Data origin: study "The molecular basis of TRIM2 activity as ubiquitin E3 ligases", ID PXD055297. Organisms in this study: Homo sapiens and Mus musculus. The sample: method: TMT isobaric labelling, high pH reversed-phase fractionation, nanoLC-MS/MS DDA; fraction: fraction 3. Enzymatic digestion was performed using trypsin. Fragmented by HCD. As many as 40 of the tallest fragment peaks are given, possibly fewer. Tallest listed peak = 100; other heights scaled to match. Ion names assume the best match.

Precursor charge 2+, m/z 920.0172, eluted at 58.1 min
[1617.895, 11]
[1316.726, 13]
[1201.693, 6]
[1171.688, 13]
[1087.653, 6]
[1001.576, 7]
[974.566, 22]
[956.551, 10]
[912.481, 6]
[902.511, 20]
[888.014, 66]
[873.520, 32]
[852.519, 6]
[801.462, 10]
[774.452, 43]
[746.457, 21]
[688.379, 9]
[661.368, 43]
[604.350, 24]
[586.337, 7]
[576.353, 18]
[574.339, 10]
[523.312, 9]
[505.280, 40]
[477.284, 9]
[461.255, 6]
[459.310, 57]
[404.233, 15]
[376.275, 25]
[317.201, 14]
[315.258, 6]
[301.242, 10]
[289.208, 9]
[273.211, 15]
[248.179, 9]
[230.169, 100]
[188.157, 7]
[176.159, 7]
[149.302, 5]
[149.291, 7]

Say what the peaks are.
| m/z | ion |
|---|---|
| 376.275 | y1 |
| 523.312 | y2 |
| 317.201 | b1 |
| 404.233 | b2 |
| 505.280 | b3 |
| 604.350 | b4 |
| 661.368 | b5 |
| 774.452 | b6 |
| 873.520 | b7 |
| 974.566 | b8 |
| 1087.653 | b9 |
| 1201.693 | b10 |
| 1316.726 | b11 |
| 459.310 | y2-CH4SO |
| 574.339 | y3-CH4SO |
| 688.379 | y4-CH4SO |
| 801.462 | y5-CH4SO |
| 902.511 | y6-CH4SO |
| 1001.576 | y7-CH4SO |
| 1171.688 | y9-CH4SO |
| 586.337 | b4-H2O |
| 956.551 | b8-H2O |
| 289.208 | a1 |
| 477.284 | a3 |
| 576.353 | a4 |
| 746.457 | a6 |
| 888.014 | parent-CH4SO²⁺ |
| 230.169 | intact tag |

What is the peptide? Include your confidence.
[+229.1629]-SSTVGLVTLNDM[+15.9949]K[+229.1629] [0.99]

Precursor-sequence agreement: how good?
Error in ppm: -1.4 (calculated m/z 920.0185).